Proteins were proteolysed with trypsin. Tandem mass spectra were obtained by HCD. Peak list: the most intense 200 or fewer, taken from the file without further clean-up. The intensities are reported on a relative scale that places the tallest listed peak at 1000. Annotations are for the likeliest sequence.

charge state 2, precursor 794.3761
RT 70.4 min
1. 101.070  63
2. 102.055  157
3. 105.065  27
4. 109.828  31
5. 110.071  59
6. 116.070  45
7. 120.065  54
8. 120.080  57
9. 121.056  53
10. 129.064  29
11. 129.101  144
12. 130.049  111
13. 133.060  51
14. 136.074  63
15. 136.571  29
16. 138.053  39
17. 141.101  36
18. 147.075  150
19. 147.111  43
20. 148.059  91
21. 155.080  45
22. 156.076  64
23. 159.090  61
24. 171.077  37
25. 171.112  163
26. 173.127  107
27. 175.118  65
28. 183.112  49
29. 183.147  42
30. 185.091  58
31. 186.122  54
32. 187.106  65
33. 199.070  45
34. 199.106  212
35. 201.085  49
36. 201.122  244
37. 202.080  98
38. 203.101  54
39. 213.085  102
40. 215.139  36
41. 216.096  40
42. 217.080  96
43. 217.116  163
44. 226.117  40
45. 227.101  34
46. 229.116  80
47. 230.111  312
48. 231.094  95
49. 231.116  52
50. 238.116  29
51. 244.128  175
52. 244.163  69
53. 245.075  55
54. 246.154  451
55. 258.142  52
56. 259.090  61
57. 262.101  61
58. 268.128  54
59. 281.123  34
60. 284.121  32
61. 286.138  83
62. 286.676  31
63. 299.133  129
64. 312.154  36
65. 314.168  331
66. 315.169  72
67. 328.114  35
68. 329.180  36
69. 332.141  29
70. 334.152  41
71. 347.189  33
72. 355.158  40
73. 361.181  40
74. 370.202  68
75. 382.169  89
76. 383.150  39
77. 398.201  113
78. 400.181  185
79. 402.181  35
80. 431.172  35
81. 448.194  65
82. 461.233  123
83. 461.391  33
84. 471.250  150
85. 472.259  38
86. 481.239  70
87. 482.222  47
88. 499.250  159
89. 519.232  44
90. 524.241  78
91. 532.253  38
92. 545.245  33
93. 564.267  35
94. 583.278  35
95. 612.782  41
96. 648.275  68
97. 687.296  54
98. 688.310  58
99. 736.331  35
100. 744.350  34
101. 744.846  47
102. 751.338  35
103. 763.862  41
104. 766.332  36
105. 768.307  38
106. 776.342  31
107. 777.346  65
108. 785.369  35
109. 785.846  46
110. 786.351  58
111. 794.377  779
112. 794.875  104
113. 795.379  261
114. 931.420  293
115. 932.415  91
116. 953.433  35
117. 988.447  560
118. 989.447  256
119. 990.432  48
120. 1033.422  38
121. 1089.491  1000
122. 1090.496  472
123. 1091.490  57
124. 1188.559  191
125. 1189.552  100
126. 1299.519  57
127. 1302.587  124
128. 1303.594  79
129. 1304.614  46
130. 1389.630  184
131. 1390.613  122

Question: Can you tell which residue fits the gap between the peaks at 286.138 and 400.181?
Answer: The two peaks differ by 114.043; this matches asparagine (N), residue mass 114.043.

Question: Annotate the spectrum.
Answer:
175.118 y1 +R
246.154 y2 +A
361.181 y3 +D
524.241 y4 +Y
687.296 y5 +Y
931.420 y7 +PF
988.447 y8 +G
1089.491 y9 +T
545.245 y9 2+
1188.559 y10 +V
1302.587 y11 +N
1389.630 y12 +S
199.106 b2 +TP
286.138 b3 +S
400.181 b4 +N
499.250 b5 +V
268.128 b3-H2O
382.169 b4-H2O
383.150 b4-NH3
481.239 b5-H2O
482.222 b5-NH3
583.278 b6-NH3
171.112 a2
258.142 a3
471.250 a5
785.369 prec-H2O 2+
785.846 prec-NH3 2+
155.080 GP internal
173.127 VT-CO internal
183.112 VT-H2O internal
185.091 PS internal
201.122 VT internal
202.080 SN internal
281.123 PSN-H2O internal
299.133 PSN internal
398.201 PSNV internal
120.080 imm. F
136.074 imm. Y
786.351 prec-NH3 2+ 13C
989.447 y8 13C
1090.496 y9 13C
1091.490 y9 13C2
1189.552 y10 13C
1303.594 y11 13C

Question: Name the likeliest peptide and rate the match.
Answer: TPSNVTGPFYYDAR, probability 99%